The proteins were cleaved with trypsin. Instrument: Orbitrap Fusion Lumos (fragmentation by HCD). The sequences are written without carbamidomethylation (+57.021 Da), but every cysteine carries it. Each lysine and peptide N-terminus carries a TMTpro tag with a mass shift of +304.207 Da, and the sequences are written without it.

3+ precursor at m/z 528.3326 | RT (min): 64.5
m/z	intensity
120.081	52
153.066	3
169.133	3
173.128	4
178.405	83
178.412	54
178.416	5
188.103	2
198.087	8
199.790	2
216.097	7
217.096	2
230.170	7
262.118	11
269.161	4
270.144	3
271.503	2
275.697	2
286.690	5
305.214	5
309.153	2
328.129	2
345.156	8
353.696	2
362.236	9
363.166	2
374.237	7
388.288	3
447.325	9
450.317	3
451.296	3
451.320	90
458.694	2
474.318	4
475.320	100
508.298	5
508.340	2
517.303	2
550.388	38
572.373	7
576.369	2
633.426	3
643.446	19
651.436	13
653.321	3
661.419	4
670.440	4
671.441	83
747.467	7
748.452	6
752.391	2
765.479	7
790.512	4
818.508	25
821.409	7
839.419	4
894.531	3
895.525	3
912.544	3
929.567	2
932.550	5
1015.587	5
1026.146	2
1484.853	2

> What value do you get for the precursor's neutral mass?
1581.976 Da, from (m/z − 1.00728) × 3.

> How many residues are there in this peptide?
It has 9 residues.

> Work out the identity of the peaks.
{"475.32": "b2", "451.32": "y1", "671.44": "b4", "120.08": "immonium F", "550.39": "y2", "818.51": "b5", "643.45": "a4", "651.44": "y3", "262.12": "internal-FN", "362.24": "b1", "447.33": "a2", "198.09": "internal-NT-H2O", "345.16": "internal-FNT-H2O", "765.48": "y4", "216.10": "internal-NT", "572.37": "b3", "374.24": "y4-H2O++", "747.47": "y4-H2O", "748.45": "y4-NH3", "305.21": "whole tag", "932.55": "b6", "1015.59": "b7-H2O", "790.51": "a5", "895.53": "y5-NH3", "912.54": "y5", "633.43": "y3-H2O", "894.53": "y5-H2O", "275.70": "y2++", "363.17": "internal-FNT", "188.10": "internal-NT-CO"}

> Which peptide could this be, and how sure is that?
GLPVFNTVK
ID confidence: 99%

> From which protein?
Succinate--CoA ligase [ADP/GDP-forming] subunit alpha, mitochondrial (SUCLG1, P53597), residues 97 to 105.